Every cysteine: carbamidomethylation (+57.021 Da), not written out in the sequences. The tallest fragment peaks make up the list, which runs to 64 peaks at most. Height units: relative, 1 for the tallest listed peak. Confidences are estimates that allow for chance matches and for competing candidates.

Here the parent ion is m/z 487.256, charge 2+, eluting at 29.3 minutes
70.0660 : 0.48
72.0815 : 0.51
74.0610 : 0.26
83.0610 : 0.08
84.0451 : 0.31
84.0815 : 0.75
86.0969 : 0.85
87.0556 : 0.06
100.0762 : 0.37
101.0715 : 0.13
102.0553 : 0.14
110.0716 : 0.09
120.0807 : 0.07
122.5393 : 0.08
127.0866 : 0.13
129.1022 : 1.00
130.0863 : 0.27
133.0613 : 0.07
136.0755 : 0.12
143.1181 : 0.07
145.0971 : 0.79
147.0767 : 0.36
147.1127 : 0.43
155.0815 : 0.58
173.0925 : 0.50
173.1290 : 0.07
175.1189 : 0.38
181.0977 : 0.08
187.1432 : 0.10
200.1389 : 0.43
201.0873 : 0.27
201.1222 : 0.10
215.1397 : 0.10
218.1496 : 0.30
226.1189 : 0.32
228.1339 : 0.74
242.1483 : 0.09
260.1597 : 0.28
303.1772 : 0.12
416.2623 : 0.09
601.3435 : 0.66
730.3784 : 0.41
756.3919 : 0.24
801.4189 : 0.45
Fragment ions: 175.1189 is y1 +R, 303.1772 is y2 +Q, 416.2623 is y3 +I, 601.3435 is y5 +GQ, 730.3784 is y6 +E, 801.4189 is y7 +A, 173.0925 is b2 +AT, 155.0815 is b2-H2O, 226.1189 is b3-H2O, 145.0971 is a2, 74.0610 is T immonium, 84.0451 is E-H2O immonium, 86.0969 is L/I immonium, 101.0715 is Q immonium, 102.0553 is E immonium
Matches:
#1 ATAEGQIQR | very strong
Formula: C39H68N14O15 | Cleavages seen: 6 of 8 | Protein: Neutral alpha-glucosidase AB (ganabb, F1Q6Z9) | Protein positions: 574-582 | Stretches of unproven order: A1-T2, G5-Q6

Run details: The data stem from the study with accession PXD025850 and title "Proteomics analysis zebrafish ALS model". Species sampled: Danio rerio. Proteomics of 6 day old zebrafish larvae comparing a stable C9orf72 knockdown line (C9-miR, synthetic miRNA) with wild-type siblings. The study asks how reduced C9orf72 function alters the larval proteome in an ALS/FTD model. Experimental condition: material: whole larvae; time: 6 days post fertilization. enzyme=trypsin. The spectra were recorded on Q Exactive.